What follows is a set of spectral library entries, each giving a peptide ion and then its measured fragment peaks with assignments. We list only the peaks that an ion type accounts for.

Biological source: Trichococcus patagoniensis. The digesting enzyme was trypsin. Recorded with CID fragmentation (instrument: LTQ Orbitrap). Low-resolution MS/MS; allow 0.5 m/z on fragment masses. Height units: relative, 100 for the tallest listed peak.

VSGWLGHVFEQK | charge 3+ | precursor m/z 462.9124
275.07 3 y2
418.97 2 b8²⁺
479.37 7 y8²⁺
551.04 2 y4
556.71 2 b10²⁺
572.26 7 y9²⁺
600.74 100 y10²⁺
635.27 5 y11-H2O²⁺
644.43 91 y11²⁺
Confidence in the match: 0.99

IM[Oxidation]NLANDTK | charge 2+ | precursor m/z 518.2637
260.96 21 b2
375.05 14 b3
461.77 25 y8²⁺
488.06 13 b4
509.08 47 p-H2O²⁺
548.10 30 y5
661.11 10 y6
758.23 4 y7-NH3
775.21 100 y7
788.30 14 b7
Confidence in the match: 0.99